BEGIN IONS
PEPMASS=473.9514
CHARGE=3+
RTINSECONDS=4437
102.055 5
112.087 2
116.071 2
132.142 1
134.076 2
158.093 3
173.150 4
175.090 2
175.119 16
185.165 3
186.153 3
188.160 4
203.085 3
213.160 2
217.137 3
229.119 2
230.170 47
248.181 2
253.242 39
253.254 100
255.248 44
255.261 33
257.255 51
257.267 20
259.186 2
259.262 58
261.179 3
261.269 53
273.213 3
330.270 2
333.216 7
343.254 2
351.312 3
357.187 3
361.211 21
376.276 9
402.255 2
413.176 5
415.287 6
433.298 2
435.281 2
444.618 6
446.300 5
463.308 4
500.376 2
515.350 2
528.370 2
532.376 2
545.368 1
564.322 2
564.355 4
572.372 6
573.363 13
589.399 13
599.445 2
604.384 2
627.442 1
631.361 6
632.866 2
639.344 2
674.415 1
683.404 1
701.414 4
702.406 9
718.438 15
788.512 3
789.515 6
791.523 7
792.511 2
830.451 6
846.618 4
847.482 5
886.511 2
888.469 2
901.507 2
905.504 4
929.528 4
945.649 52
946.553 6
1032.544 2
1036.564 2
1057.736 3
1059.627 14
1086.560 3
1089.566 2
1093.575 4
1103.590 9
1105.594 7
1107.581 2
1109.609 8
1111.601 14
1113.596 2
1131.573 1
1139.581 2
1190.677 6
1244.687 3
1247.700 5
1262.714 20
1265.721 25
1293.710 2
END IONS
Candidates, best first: {"[+229.1629]-MIVEEGK[+229.1629]R": "99%"}
Modifications: a TMT 6/10/11-plex tag on the N-terminus and a TMT 6/10/11-plex tag on K7; Formula: C56[13C]8H112N14[15N]2O17S; Calculated monoisotopic mass: 1418.8321 Da; Matched intensity: 23%; Bond coverage: 7 of 7; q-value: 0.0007; From protein: T-complex protein 1 subunit epsilon (MGAL_10B076912, A0A8B6BGH3); Location: 393-400; Order not fixed by the main ion series: none
Assigned peaks:
imm(E) 102.055
imm(R-NH3) 112.087
y1-NH3 158.093
y1 175.119
cleaved tag 230.170
a1 333.216
b1 361.211
a2 446.300
y2-NH3 515.350
y2 532.376
a3 545.368
y3-NH3 572.372
b3 573.363
y3 589.399
a4 674.415
y4-NH3 701.414
b4 702.406
y4 718.438
y5-NH3 830.451
y5 847.482
b6 888.469
y6-NH3 929.528
y6 946.553
y7 1059.627

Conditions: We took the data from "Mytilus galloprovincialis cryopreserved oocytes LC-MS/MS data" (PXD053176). The origin of the sample is Mytilus galloprovincialis. Experimental condition: material: oocytes; multiplexed conditions: seawater control, DMSO 1.5 M, ethylene glycol 1.5 M, each cryoprotectant with flash freezing or monitored slow freezing; fraction: 5. The proteins were cleaved with trypsin. Analysis was carried out on LTQ Orbitrap Elite.